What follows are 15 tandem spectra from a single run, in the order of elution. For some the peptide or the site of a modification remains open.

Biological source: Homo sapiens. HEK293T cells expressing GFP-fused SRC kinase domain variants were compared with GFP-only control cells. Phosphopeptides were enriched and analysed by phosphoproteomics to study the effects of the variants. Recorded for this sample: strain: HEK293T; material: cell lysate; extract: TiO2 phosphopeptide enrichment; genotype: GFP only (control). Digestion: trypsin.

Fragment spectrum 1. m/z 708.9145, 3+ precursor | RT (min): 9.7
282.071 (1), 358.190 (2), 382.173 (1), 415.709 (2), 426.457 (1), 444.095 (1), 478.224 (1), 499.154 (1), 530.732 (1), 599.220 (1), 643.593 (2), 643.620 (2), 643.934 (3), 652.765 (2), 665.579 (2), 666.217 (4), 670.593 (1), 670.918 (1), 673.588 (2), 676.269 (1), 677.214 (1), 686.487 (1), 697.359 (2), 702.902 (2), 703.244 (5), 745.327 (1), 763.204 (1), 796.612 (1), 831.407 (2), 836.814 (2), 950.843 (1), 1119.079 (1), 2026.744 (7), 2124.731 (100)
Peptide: KQDS[+79.9663]S[+79.9663]DEDDDDDEAPKR
How sure: good, 90%
Competing matches: n/a
Error: +0.5 ppm
Bond coverage: 6 of 16
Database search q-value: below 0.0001
Protein's organism: Homo sapiens
Measured neutral mass: 2123.722 Da
Residues whose order the peaks leave open: Q2-D6, E7-D8, E13-R17
Assigned peaks:
282.071 1 ?
358.190 2 y6^2
382.173 1 ?
415.709 2 y7^2
426.457 1 ?
444.095 1 ?
478.224 1 ?
499.154 1 ?
530.732 1 y9^2
599.220 1 ?
643.593 2 ?
643.620 2 ?
643.934 3 ?
652.765 2 y11^2
665.579 2 ?
666.217 4 y16^3
670.593 1 ?
670.918 1 ?
673.588 2 ?
676.269 1 prec-98^3
677.214 1 ?
686.487 1 ?
697.359 2 y6-18
702.902 2 prec-18^3
703.244 5 prec-17^3
745.327 1 ?
763.204 1 b12^2
796.612 1 ?
831.407 2 ?
836.814 2 ?
950.843 1 ?
1119.079 1 ?
2026.744 7 ?
2124.731 100 prec

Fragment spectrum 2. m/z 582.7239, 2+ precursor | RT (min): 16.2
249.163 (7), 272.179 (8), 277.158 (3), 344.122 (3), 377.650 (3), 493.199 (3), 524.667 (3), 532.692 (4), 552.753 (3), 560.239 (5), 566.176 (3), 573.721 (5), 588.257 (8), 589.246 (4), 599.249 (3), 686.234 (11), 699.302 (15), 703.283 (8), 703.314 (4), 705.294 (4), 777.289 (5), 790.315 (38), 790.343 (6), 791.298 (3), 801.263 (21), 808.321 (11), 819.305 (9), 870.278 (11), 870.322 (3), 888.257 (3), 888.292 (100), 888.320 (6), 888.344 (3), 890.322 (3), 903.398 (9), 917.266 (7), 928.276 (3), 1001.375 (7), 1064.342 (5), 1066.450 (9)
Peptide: YLSDSC[+57.0215]S[+79.9663]PR
How sure: fair, 80%
Competing matches: YLSDS[+79.9663]C[+57.0215]SPR, speculative, 20%
Protein's organism: Homo sapiens
Measured neutral mass: 1163.433 Da
Assigned peaks, taking the likeliest candidate:
249.163 7 a2
272.179 8 ?
277.158 3 b2
344.122 3 ?
377.650 3 ?
493.199 3 ?
524.667 3 ?
532.692 4 ?
552.753 3 ?
560.239 5 ?
566.176 3 ?
573.721 5 prec-18^2
588.257 8 y5-98
589.246 4 ?
599.249 3 ?
686.234 11 y5
699.302 15 ?
703.283 8 y6-98
703.314 4 ?
705.294 4 ?
777.289 5 ?
790.315 38 y7-98
790.343 6 ?
791.298 3 ?
801.263 21 y6
808.321 11 ?
819.305 9 ?
870.278 11 y7-18
870.322 3 ?
888.257 3 ?
888.292 100 y7
888.320 6 ?
888.344 3 ?
890.322 3 ?
903.398 9 y8-98
917.266 7 ?
928.276 3 ?
1001.375 7 y8
1064.342 5 ?
1066.450 9 ?

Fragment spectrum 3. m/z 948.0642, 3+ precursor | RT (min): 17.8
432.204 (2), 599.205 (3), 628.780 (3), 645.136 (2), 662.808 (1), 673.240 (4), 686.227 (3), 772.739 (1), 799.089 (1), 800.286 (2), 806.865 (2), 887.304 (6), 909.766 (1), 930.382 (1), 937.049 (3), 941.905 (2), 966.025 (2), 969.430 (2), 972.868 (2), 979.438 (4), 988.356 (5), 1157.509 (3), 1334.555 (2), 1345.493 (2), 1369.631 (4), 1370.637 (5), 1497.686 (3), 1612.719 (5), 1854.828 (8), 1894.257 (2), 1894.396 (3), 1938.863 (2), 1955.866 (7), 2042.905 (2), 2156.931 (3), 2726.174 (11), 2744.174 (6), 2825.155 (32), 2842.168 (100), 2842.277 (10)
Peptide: RQLQEDQENNLQDNQTSNSS[+79.9663]PC[+57.0215]R with an M+1 precursor
How sure: good, 90%
Competing matches: n/a
Bond coverage: 7 of 22
Measured neutral mass: 2841.171 Da (M+1 peak)
Residues whose order the peaks leave open: R1-Q12, D13-Q15, P21-R23
Assigned peaks:
432.204 2 y3
599.205 3 y4
628.780 3 ?
645.136 2 ?
662.808 1 ?
673.240 4 y11^2
686.227 3 y5
772.739 1 ?
799.089 1 ?
800.286 2 y6
806.865 2 ?
887.304 6 y7
909.766 1 ?
930.382 1 ?
937.049 3 ?
941.905 2 ?
966.025 2 ?
969.430 2 b16-17^2
972.868 2 ?
979.438 4 ?
988.356 5 y8
1157.509 3 ?
1334.555 2 y22-17^2
1345.493 2 y11
1369.631 4 ?
1370.637 5 ?
1497.686 3 ?
1612.719 5 ?
1854.828 8 ?
1894.257 2 ?
1894.396 3 ?
1938.863 2 ?
1955.866 7 ?
2042.905 2 ?
2156.931 3 ?
2726.174 11 ?
2744.174 6 ?
2825.155 32 ?
2842.168 100 ?
2842.277 10 ?

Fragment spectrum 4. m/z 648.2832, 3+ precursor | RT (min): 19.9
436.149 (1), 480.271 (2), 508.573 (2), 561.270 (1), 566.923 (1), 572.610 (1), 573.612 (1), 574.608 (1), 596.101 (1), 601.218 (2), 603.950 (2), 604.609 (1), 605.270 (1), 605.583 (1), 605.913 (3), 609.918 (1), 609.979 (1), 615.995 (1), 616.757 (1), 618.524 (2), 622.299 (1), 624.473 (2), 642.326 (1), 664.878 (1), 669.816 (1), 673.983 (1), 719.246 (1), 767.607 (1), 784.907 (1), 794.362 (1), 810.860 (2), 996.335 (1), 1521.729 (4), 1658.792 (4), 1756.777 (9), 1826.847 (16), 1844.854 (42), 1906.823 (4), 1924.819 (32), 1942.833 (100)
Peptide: EGHGS[+79.9663]SSFDRELEREK
How sure: speculative, 35%
Competing matches: EGHGSS[+79.9663]SFDRELEREK, speculative, 15%; EGHGSSS[+79.9663]FDRELEREK, speculative, 5%
Measured neutral mass: 1941.828 Da
Assigned peaks, taking the likeliest candidate:
436.149 1 ?
480.271 2 y7^2
508.573 2 ?
561.270 1 ?
566.923 1 ?
572.610 1 ?
573.612 1 ?
574.608 1 ?
596.101 1 ?
601.218 2 ?
603.950 2 ?
604.609 1 ?
605.270 1 y15^3
605.583 1 ?
605.913 3 ?
609.918 1 ?
609.979 1 ?
615.995 1 ?
616.757 1 ?
618.524 2 ?
622.299 1 ?
624.473 2 ?
642.326 1 ?
664.878 1 ?
669.816 1 ?
673.983 1 ?
719.246 1 ?
767.607 1 ?
784.907 1 ?
794.362 1 ?
810.860 2 ?
996.335 1 ?
1521.729 4 y13-98
1658.792 4 y14-98
1756.777 9 y14
1826.847 16 ?
1844.854 42 ?
1906.823 4 ?
1924.819 32 ?
1942.833 100 prec

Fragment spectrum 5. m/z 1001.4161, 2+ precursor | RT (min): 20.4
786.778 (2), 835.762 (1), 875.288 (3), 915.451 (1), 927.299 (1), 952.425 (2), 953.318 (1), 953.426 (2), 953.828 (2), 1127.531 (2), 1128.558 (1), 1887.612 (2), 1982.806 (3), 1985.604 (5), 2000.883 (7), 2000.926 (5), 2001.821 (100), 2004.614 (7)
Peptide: SHS[+79.9663]PSSPDPDTPSPVGDSR
How sure: speculative, 20%
Competing matches: SHSPSS[+79.9663]PDPDTPSPVGDSR, speculative, 15%; S[+79.9663]HSPSSPDPDTPSPVGDSR, speculative, 10%; SHSPS[+79.9663]SPDPDTPSPVGDSR, speculative, 5%
Measured neutral mass: 2000.818 Da
Assigned peaks, taking the likeliest candidate:
786.778 2 ?
835.762 1 ?
875.288 3 b8
915.451 1 y9
927.299 1 ?
952.425 2 prec-98^2
953.318 1 ?
953.426 2 ?
953.828 2 ?
1127.531 2 y11
1128.558 1 ?
1887.612 2 ?
1982.806 3 ?
1985.604 5 ?
2000.883 7 ?
2000.926 5 ?
2001.821 100 prec
2004.614 7 ?

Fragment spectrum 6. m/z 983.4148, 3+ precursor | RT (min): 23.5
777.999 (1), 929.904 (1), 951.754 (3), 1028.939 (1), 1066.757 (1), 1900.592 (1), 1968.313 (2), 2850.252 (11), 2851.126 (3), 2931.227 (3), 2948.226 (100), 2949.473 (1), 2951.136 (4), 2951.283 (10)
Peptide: LS[+79.9663]PERSSDSESNENEPHLPHGVS[+79.9663]QR
How sure: speculative, 20%
Competing matches: LS[+79.9663]PERSSDSES[+79.9663]NENEPHLPHGVSQR, speculative, 5%; LS[+79.9663]PERSS[+79.9663]DSESNENEPHLPHGVSQR, speculative, 5%; LS[+79.9663]PERSSDS[+79.9663]ESNENEPHLPHGVSQR, speculative, 5%
Measured neutral mass: 2947.223 Da
Assigned peaks, taking the likeliest candidate:
777.999 1 ?
929.904 1 ?
951.754 3 ?
1028.939 1 ?
1066.757 1 ?
1900.592 1 ?
1968.313 2 ?
2850.252 11 ?
2851.126 3 ?
2931.227 3 ?
2948.226 100 prec
2949.473 1 ?
2951.136 4 ?
2951.283 10 ?

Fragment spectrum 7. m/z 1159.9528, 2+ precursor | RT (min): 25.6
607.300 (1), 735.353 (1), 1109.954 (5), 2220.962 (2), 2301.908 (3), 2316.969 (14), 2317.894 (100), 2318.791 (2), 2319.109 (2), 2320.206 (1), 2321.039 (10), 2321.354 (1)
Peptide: YGGDSDHPSDGETS[+79.9663]VQPMMTK
How sure: speculative, 20%
Competing matches: YGGDSDHPS[+79.9663]DGETSVQPMMTK, speculative, 15%; YGGDSDHPSDGET[+79.9663]SVQPMMTK, speculative, 10%; YGGDS[+79.9663]DHPSDGETSVQPMMTK, speculative, 10%
Measured neutral mass: 2317.891 Da
Assigned peaks, taking the likeliest candidate:
607.300 1 y5
735.353 1 y6
1109.954 5 ?
2220.962 2 ?
2301.908 3 ?
2316.969 14 ?
2317.894 100 ?
2318.791 2 ?
2319.109 2 ?
2320.206 1 ?
2321.039 10 ?
2321.354 1 ?

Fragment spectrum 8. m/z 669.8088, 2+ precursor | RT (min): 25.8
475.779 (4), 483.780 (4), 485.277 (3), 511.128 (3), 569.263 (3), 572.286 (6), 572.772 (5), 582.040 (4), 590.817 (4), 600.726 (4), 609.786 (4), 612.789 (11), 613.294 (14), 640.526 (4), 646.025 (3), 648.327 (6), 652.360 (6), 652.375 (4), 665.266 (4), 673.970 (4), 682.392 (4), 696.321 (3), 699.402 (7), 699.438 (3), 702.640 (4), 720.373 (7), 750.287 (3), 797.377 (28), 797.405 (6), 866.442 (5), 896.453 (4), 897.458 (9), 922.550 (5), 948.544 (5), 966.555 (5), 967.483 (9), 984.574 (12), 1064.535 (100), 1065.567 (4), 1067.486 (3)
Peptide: NC[+57.0215]PAVTLTS[+79.9663]PAK
How sure: good, 85%
Competing matches: NC[+57.0215]PAVTLT[+79.9663]SPAK, speculative, 10%
Error: -1.5 ppm
Bond coverage: 6 of 11
Protein's organism: Homo sapiens
Measured neutral mass: 1337.603 Da
Residues whose order the peaks leave open: L7-K12
Assigned peaks, taking the likeliest candidate:
475.779 4 ?
483.780 4 y10-98^2
485.277 3 y5-98
511.128 3 ?
569.263 3 ?
572.286 6 ?
572.772 5 ?
582.040 4 ?
590.817 4 ?
600.726 4 ?
609.786 4 ?
612.789 11 y11^2
613.294 14 y11^2 iso1
640.526 4 ?
646.025 3 ?
648.327 6 ?
652.360 6 ?
652.375 4 ?
665.266 4 ?
673.970 4 ?
682.392 4 ?
696.321 3 y6
699.402 7 y7-98
699.438 3 ?
702.640 4 ?
720.373 7 ?
750.287 3 ?
797.377 28 y7
797.405 6 ?
866.442 5 ?
896.453 4 y8
897.458 9 ?
922.550 5 ?
948.544 5 ?
966.555 5 y10-98
967.483 9 y9
984.574 12 ?
1064.535 100 y10
1065.567 4 ?
1067.486 3 ?

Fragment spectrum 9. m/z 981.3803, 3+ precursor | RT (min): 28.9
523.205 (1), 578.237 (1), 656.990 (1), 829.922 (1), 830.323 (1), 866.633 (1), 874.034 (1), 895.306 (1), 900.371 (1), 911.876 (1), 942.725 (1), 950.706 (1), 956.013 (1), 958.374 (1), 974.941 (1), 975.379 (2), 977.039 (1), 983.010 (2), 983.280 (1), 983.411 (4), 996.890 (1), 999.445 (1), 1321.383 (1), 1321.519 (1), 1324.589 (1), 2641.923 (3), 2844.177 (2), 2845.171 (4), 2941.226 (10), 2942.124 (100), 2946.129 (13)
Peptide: unknown
Measured neutral mass: 2941.119 Da

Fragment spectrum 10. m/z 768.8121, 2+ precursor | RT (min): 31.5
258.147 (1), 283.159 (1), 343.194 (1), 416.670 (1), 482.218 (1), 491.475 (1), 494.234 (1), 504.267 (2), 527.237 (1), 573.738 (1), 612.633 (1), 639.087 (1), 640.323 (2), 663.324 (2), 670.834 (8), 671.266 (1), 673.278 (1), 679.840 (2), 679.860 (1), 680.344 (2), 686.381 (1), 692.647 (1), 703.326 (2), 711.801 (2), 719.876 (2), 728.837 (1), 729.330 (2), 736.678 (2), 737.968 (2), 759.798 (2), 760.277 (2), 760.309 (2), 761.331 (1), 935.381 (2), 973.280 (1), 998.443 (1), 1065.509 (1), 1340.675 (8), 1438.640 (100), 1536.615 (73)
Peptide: RWS[+79.9663]DQLS[+79.9663]LDEK
How sure: good, 90%
Competing matches: n/a
Error: +2.5 ppm
Bond coverage: 3 of 10
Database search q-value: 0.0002
Protein's organism: Homo sapiens
Measured neutral mass: 1535.610 Da
Residues whose order the peaks leave open: R1-W2, S3-L6, L8-K11
Assigned peaks:
258.147 1 y2-18
283.159 1 ?
343.194 1 b2
416.670 1 ?
482.218 1 ?
491.475 1 ?
494.234 1 ?
504.267 2 y4
527.237 1 b4-98
573.738 1 ?
612.633 1 ?
639.087 1 ?
640.323 2 ?
663.324 2 ?
670.834 8 ?
671.266 1 y5
673.278 1 ?
679.840 2 ?
679.860 1 ?
680.344 2 ?
686.381 1 y6-98
692.647 1 ?
703.326 2 ?
711.801 2 ?
719.876 2 ?
728.837 1 ?
729.330 2 ?
736.678 2 ?
737.968 2 ?
759.798 2 prec-18^2
760.277 2 ?
760.309 2 prec-17^2
761.331 1 ?
935.381 2 b7-98
973.280 1 ?
998.443 1 ?
1065.509 1 ?
1340.675 8 ?
1438.640 100 ?
1536.615 73 prec

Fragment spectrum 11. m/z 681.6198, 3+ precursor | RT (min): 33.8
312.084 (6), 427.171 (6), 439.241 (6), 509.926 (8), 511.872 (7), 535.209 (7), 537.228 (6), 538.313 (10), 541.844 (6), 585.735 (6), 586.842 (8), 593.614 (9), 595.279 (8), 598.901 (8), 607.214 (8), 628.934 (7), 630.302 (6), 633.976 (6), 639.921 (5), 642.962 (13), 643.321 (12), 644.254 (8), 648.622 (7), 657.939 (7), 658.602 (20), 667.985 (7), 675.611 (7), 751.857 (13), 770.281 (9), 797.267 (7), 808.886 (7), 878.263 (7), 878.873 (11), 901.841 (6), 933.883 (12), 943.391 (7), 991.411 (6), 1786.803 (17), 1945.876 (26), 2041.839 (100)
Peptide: ASES[+79.9663]SSEEKDDYEIFVK
How sure: speculative, 20%
Competing matches: ASESS[+79.9663]SEEKDDYEIFVK, speculative, 15%; AS[+79.9663]ESSSEEKDDYEIFVK, speculative, 10%; ASESSS[+79.9663]EEKDDYEIFVK, speculative, 10%
Measured neutral mass: 2041.838 Da
Assigned peaks, taking the likeliest candidate:
312.084 6 ?
427.171 6 ?
439.241 6 ?
509.926 8 ?
511.872 7 ?
535.209 7 ?
537.228 6 ?
538.313 10 ?
541.844 6 ?
585.735 6 ?
586.842 8 ?
593.614 9 ?
595.279 8 ?
598.901 8 ?
607.214 8 ?
628.934 7 y15^3
630.302 6 ?
633.976 6 ?
639.921 5 ?
642.962 13 ?
643.321 12 y10^2
644.254 8 ?
648.622 7 ?
657.939 7 y16^3
658.602 20 ?
667.985 7 ?
675.611 7 prec-18^3
751.857 13 ?
770.281 9 ?
797.267 7 ?
808.886 7 ?
878.263 7 ?
878.873 11 ?
901.841 6 ?
933.883 12 y15-18^2
943.391 7 ?
991.411 6 ?
1786.803 17 y15-98
1945.876 26 ?
2041.839 100 ?

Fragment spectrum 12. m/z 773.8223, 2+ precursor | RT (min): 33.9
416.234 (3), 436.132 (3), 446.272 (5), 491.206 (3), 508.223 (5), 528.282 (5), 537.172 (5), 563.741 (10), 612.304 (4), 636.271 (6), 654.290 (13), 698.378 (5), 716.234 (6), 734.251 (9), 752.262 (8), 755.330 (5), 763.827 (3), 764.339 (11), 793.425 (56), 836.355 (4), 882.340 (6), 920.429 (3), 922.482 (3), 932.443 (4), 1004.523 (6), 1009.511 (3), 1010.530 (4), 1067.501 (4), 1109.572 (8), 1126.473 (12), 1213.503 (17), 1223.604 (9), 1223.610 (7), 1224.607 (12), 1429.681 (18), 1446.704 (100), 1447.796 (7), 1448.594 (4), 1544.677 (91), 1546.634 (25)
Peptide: ADFSPFGNS[+79.9663]QGPSR
How sure: tentative, 60%
Competing matches: ADFSPFGNSQGPS[+79.9663]R, speculative, 30%
Protein's organism: Homo sapiens
Measured neutral mass: 1545.630 Da
Assigned peaks, taking the likeliest candidate:
416.234 3 ?
436.132 3 ?
446.272 5 ?
491.206 3 ?
508.223 5 ?
528.282 5 ?
537.172 5 ?
563.741 10 y10^2
612.304 4 ?
636.271 6 ?
654.290 13 ?
698.378 5 ?
716.234 6 ?
734.251 9 ?
752.262 8 ?
755.330 5 ?
763.827 3 ?
764.339 11 ?
793.425 56 ?
836.355 4 b8
882.340 6 y8
920.429 3 ?
922.482 3 ?
932.443 4 ?
1004.523 6 ?
1009.511 3 ?
1010.530 4 ?
1067.501 4 ?
1109.572 8 ?
1126.473 12 y10
1213.503 17 y11
1223.604 9 ?
1223.610 7 ?
1224.607 12 ?
1429.681 18 ?
1446.704 100 ?
1447.796 7 ?
1448.594 4 ?
1544.677 91 ?
1546.634 25 prec

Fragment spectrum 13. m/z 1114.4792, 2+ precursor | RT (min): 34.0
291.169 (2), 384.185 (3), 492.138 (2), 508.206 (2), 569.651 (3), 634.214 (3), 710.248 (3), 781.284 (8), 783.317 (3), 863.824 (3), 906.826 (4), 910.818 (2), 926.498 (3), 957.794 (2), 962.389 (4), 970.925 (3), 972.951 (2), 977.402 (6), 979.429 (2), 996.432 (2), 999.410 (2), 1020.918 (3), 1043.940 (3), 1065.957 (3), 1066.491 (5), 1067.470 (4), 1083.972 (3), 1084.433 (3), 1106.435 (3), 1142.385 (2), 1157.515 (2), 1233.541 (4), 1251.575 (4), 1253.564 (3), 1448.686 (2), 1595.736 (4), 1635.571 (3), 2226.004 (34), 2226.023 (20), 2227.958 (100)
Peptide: AAEC[+57.0215]SDFPVPSAEGT[+79.9663]PIQGSK
How sure: fair, 80%
Competing matches: AAEC[+57.0215]SDFPVPSAEGTPIQGS[+79.9663]K, speculative, 10%
Protein's organism: Homo sapiens
Measured neutral mass: 2226.944 Da
Assigned peaks, taking the likeliest candidate:
291.169 2 y3
384.185 3 ?
492.138 2 ?
508.206 2 ?
569.651 3 ?
634.214 3 b6
710.248 3 ?
781.284 8 b7
783.317 3 ?
863.824 3 ?
906.826 4 ?
910.818 2 ?
926.498 3 ?
957.794 2 ?
962.389 4 ?
970.925 3 ?
972.951 2 ?
977.402 6 b9
979.429 2 y9-17
996.432 2 y9
999.410 2 ?
1020.918 3 ?
1043.940 3 ?
1065.957 3 ?
1066.491 5 ?
1067.470 4 y10
1083.972 3 ?
1084.433 3 ?
1106.435 3 ?
1142.385 2 ?
1157.515 2 ?
1233.541 4 y12-18
1251.575 4 y12
1253.564 3 ?
1448.686 2 ?
1595.736 4 ?
1635.571 3 ?
2226.004 34 ?
2226.023 20 ?
2227.958 100 prec

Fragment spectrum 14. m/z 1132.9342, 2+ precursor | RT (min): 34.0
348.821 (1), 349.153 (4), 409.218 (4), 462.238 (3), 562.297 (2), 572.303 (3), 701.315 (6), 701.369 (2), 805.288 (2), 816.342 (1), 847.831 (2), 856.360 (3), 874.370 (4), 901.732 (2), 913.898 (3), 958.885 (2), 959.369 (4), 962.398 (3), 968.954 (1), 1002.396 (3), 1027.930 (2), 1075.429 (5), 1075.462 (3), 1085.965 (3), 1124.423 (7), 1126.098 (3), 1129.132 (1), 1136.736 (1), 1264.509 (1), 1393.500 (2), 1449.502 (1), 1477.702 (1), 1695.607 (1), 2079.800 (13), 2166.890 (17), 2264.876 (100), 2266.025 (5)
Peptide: NAYLNNSNY[+79.9663]EEGDEYFDK
How sure: good, 85%
Competing matches: n/a
Error: -2.0 ppm
Bond coverage: 6 of 17
Protein's organism: Homo sapiens
Measured neutral mass: 2263.854 Da
Residues whose order the peaks leave open: N1-A2, N5-E10, E11-G12, E14-K18
Assigned peaks:
348.821 1 ?
349.153 4 b3
409.218 4 ?
462.238 3 b4
562.297 2 ?
572.303 3 ?
701.315 6 y5
701.369 2 ?
805.288 2 ?
816.342 1 y6
847.831 2 ?
856.360 3 ?
874.370 4 b8-17
901.732 2 ?
913.898 3 ?
958.885 2 ?
959.369 4 ?
962.398 3 ?
968.954 1 ?
1002.396 3 y8
1027.930 2 ?
1075.429 5 ?
1075.462 3 ?
1085.965 3 ?
1124.423 7 prec-17^2
1126.098 3 ?
1129.132 1 ?
1136.736 1 ?
1264.509 1 ?
1393.500 2 ?
1449.502 1 ?
1477.702 1 ?
1695.607 1 ?
2079.800 13 y16
2166.890 17 ?
2264.876 100 prec
2266.025 5 ?

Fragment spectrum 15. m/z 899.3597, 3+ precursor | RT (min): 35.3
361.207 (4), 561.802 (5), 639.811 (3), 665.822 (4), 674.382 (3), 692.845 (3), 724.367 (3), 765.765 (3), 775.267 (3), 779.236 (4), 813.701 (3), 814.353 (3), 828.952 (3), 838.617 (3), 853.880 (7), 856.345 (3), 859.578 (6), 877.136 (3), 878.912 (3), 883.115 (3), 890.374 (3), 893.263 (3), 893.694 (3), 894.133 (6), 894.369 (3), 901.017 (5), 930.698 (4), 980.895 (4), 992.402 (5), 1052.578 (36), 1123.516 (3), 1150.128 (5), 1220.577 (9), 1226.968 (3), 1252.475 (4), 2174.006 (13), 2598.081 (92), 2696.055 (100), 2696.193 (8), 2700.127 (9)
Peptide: NRS[+79.9663]PSDSDMEDY[+79.9663]SPPPSLSEVAR
How sure: speculative, 15%
Competing matches: NRS[+79.9663]PSDSDMEDYS[+79.9663]PPPSLSEVAR, speculative, 10%; NRSPSDS[+79.9663]DMEDY[+79.9663]SPPPSLSEVAR, speculative, 5%; NRSPS[+79.9663]DSDMEDY[+79.9663]SPPPSLSEVAR, speculative, 5%
Measured neutral mass: 2695.057 Da
Assigned peaks, taking the likeliest candidate:
361.207 4 ?
561.802 5 y11-17^2
639.811 3 ?
665.822 4 ?
674.382 3 y6
692.845 3 ?
724.367 3 ?
765.765 3 ?
775.267 3 ?
779.236 4 b12^2
813.701 3 ?
814.353 3 ?
828.952 3 ?
838.617 3 ?
853.880 7 ?
856.345 3 ?
859.578 6 ?
877.136 3 ?
878.912 3 ?
883.115 3 ?
890.374 3 ?
893.263 3 ?
893.694 3 prec-17^3
894.133 6 ?
894.369 3 ?
901.017 5 ?
930.698 4 ?
980.895 4 ?
992.402 5 ?
1052.578 36 y10
1123.516 3 ?
1150.128 5 ?
1220.577 9 ?
1226.968 3 ?
1252.475 4 b22-18^2
2174.006 13 ?
2598.081 92 ?
2696.055 100 prec
2696.193 8 ?
2700.127 9 ?